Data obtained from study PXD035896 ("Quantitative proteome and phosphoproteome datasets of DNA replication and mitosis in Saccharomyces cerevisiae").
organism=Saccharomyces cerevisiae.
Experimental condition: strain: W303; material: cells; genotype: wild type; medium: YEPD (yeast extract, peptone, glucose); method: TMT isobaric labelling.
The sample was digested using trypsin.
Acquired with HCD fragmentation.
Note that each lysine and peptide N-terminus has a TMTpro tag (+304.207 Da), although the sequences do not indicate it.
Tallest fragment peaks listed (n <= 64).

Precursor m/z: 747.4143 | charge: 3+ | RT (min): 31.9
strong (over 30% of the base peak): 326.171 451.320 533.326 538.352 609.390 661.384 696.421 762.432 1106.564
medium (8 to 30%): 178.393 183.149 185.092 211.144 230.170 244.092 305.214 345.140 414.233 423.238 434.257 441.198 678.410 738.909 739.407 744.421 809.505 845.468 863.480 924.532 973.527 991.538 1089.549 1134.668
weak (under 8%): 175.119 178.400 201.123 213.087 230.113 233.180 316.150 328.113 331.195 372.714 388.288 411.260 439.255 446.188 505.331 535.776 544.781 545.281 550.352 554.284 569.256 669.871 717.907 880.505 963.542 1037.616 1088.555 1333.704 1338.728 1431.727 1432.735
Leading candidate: EVQTTQDPLDISASK
P(correct): 0.99
Lower-ranked matches: -
Theoretical neutral mass: 2239.2193 Da
Explained intensity: 85%
Cleavages seen: 14 of 14
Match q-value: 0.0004
Order not fixed by the main ion series: none
Fragment annotation: 183.149 int(PL-CO); 185.092 int(DP-CO); 201.123 int(IS); 211.144 int(PL); 213.087 int(DP); 230.113 int(QT); 244.092 int(QD); 305.214 whole tag; 316.150 int(DIS); 326.171 int(DPL); 345.140 int(TQD); 434.257 b1; 439.255 int(PLDI); 441.198 int(DPLD); 446.188 int(TTQD); 451.320 y1; 505.331 a2; 533.326 b2; 538.352 y2; 609.390 y3; 661.384 b3; 678.410 y4-H2O; 696.421 y4; 744.421 b4-H2O; 762.432 b4; 809.505 y5; 845.468 b5-H2O; 863.480 b5; 924.532 y6; 963.542 a6; 973.527 b6-H2O; 991.538 b6; 1037.616 y7; 1088.555 b7-H2O; 1089.549 b7-NH3; 1106.564 b7; 1134.668 y8; 1431.727 b10; 1432.735 b10+i